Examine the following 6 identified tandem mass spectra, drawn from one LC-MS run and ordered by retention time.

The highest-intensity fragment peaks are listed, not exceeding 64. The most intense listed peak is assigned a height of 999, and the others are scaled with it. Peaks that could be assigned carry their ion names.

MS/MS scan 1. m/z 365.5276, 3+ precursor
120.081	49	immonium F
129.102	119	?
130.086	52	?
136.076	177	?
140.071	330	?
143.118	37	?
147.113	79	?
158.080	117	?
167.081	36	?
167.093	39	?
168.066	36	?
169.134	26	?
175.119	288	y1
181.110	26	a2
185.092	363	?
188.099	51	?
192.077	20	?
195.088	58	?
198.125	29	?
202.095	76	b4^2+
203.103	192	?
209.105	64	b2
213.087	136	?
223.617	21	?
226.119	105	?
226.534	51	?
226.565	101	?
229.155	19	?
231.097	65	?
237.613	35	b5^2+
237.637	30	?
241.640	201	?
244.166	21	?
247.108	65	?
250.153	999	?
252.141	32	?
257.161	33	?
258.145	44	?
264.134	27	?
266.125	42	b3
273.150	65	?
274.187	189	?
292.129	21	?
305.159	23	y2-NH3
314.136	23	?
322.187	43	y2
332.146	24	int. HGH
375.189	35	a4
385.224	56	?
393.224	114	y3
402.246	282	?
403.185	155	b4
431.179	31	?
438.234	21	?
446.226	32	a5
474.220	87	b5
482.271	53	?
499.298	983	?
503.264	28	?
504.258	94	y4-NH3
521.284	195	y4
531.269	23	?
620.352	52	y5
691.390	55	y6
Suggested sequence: AHGHAVQAFR selected as M+1
How sure: very strong
Matched intensity: 21%
Protein match: Beta-glucosidase (Ferpe_0040, H9U9K9)
Order taken from the database: A1-H2

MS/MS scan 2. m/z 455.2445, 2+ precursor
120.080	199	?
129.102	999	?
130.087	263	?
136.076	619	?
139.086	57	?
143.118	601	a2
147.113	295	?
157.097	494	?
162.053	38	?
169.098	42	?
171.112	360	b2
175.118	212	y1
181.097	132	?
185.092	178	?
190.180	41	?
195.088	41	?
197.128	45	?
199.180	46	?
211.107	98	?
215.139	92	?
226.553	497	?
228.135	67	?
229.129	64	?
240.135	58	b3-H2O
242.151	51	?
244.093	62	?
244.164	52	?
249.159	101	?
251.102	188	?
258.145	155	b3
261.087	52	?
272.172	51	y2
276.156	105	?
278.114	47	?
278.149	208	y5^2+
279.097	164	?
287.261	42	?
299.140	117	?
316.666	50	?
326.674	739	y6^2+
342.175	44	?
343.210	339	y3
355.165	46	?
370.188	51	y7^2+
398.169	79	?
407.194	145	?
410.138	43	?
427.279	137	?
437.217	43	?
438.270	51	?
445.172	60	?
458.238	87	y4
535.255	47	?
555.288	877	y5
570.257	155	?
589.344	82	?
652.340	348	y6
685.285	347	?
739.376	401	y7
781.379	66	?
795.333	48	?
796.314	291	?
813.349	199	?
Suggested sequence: AVSPPDAPR
How sure: very strong
Matched intensity: 38%
Protein match: 3-oxoacyl-(Acyl-carrier-protein) synthase III (Ferpe_0636, H9UB72)
Peptide ends: one end was not made by the enzyme
Order taken from the database: A1-V2

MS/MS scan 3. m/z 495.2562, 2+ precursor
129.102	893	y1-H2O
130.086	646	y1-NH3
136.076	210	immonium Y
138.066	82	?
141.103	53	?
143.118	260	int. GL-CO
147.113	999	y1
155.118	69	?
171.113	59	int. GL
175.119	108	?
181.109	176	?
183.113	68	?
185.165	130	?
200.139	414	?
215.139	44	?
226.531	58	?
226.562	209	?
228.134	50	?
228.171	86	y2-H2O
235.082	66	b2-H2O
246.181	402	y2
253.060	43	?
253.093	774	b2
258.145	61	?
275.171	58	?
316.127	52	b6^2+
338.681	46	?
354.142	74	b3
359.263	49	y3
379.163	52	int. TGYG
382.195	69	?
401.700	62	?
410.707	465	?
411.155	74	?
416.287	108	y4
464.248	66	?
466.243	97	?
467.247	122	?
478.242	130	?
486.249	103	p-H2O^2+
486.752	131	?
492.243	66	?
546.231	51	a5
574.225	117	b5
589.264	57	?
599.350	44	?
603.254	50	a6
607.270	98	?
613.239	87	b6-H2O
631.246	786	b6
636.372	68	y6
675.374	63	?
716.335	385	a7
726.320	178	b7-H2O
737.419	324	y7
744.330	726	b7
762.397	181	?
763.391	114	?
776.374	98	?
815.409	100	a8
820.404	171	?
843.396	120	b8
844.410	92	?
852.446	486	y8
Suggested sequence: HDTGYGLVK
How sure: very strong
Matched intensity: 68%
Peptide ends: one end was not made by the enzyme
Order taken from the database: G4-Y5

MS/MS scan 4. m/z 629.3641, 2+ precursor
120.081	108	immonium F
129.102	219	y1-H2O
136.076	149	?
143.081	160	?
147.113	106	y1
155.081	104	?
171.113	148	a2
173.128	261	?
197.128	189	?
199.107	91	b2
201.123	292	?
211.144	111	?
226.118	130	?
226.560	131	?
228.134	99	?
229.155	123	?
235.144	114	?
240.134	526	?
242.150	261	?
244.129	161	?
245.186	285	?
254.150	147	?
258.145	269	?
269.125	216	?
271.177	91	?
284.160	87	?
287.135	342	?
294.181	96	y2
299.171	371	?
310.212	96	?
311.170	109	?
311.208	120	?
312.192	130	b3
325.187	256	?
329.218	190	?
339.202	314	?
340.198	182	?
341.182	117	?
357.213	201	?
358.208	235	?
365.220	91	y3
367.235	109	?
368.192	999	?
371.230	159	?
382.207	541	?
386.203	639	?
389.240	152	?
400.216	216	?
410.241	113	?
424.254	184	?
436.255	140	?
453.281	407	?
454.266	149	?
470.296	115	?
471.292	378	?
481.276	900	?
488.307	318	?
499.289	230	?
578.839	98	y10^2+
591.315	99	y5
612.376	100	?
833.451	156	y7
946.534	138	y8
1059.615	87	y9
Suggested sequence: TPLIKNPEAFK
How sure: strong
Matched intensity: 11%
Protein match: Adenine phosphoribosyltransferase (apt, H9UDI3)
Peptide ends: one end was not made by the enzyme
Order taken from the database: K5-N6, P7-E8

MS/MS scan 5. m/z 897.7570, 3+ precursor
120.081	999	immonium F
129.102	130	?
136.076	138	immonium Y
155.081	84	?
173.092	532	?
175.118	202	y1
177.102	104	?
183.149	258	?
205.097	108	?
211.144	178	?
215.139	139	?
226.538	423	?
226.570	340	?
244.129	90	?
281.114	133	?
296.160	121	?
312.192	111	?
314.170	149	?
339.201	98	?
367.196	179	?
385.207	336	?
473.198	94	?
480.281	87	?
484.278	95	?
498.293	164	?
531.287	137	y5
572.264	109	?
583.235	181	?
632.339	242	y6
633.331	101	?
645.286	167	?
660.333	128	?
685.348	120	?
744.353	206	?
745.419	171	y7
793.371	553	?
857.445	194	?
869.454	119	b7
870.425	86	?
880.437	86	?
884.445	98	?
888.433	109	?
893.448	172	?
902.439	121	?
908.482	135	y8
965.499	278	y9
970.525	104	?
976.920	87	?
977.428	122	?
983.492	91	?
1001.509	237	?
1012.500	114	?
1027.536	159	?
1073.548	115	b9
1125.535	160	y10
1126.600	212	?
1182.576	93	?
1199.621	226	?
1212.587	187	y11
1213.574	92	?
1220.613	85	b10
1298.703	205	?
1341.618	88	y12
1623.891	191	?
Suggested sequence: HKELDFVFGFEESC[Carbamidomethyl]GYLTGDLAR selected as M+1
How sure: very strong
Matched intensity: 27%
Protein match: Phosphomannomutase (Ferpe_0261, H9UA64)
Order taken from the database: H1-V7, F8-G9, G19-A22

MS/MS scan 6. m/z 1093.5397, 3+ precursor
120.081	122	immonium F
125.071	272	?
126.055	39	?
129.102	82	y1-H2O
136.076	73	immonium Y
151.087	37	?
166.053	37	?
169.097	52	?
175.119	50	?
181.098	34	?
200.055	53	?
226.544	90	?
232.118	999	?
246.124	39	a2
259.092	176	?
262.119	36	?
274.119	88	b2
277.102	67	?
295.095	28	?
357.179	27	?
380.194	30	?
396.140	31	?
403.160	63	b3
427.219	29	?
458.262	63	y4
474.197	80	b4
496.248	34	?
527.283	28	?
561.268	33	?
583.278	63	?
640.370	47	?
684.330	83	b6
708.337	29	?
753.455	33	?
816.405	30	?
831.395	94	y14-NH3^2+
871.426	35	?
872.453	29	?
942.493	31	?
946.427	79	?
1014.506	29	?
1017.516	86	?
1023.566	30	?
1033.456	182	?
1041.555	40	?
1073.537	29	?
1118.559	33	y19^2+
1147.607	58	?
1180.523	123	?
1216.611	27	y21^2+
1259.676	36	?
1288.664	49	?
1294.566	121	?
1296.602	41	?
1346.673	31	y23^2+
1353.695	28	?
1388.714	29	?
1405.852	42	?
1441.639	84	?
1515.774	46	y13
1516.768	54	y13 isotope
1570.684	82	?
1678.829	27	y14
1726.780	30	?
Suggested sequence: SWEALPYPVSQGWVYPVDEFLKNDPDVK
How sure: strong
Matched intensity: 21%
Protein match: ABC-type sugar transport system, periplasmic component (Ferpe_0452, H9UAP9)
Peptide ends: one end was not made by the enzyme
Order taken from the database: S1-W2, P8-V9, S10-V14, P16-D24, P25-K28

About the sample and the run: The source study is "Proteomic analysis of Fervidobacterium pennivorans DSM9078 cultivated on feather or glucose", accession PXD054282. Species sampled: Fervidobacterium pennivorans DSM 9078. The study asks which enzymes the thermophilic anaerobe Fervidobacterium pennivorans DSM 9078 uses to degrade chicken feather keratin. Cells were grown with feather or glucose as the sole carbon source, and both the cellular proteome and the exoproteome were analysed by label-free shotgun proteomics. Experimental condition: strain: DSM 9078; genome: CP003260. The sample was digested using trypsin. Source instrument: Orbitrap Exploris 480.